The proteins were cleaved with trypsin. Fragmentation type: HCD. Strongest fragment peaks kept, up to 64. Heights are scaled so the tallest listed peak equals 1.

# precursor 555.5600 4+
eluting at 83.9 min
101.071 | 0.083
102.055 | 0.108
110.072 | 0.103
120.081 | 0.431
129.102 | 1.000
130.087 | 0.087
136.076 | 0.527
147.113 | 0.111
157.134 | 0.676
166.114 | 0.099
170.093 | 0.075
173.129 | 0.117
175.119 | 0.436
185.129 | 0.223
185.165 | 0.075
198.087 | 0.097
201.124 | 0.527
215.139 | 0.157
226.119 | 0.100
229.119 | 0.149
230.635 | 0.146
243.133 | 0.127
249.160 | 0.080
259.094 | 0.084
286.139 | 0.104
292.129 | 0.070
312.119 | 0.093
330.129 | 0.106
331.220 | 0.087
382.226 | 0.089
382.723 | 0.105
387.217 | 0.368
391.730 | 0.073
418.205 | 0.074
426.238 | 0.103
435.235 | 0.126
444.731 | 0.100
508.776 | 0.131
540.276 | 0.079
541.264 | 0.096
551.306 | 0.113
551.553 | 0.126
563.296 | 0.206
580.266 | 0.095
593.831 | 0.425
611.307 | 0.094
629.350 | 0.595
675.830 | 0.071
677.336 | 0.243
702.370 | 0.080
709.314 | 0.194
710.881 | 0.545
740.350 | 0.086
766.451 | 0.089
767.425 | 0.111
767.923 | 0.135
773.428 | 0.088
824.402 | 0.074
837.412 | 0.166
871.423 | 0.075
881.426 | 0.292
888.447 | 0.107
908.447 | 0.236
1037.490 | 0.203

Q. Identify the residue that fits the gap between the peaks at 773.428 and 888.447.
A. A residue mass of 115.027, that of aspartate (D), matches the observed gap of 115.019.

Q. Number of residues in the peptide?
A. Number of residues: 19.

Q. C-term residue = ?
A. Residue: arginine (R).

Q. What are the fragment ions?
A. 175.119 -> y1 +R; 331.220 -> y2 +R; 166.114 -> y2^2; 230.635 -> y3^2 +E; 773.428 -> y6 +LAE; 387.217 -> y6^2; 888.447 -> y7 +D; 444.731 -> y7^2; 508.776 -> y8^2 +K; 593.831 -> y10^2 +GL; 629.350 -> y11^2 +A; 710.881 -> y12^2 +Y; 767.425 -> y13^2 +L; 871.423 -> y7-NH3; 702.370 -> y12-NH3^2; 198.087 -> b2-H2O; 426.238 -> b4-NH3; 540.276 -> b5-H2O; 541.264 -> b5-NH3; 101.071 -> a1; 551.306 -> precursor-NH3^4; 292.129 -> internal YAG; 312.119 -> internal AEE-H2O; 330.129 -> internal AEE; 102.055 -> Imm-E; 136.076 -> Imm-Y; 551.553 -> precursor-NH3^4 M+1; 767.923 -> y13^2 M+1

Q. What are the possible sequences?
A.
1. QSKVDKLYAGLKDLAEERR | confident, 99%

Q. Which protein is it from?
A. Spectrin beta chain, non-erythrocytic 1 (SPTBN1, Q01082), residues 1673 to 1691.

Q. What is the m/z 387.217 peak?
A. The peak at m/z 387.217 is assigned to y6^2, which represents the last 6 residues (LAEERR), charge 2+.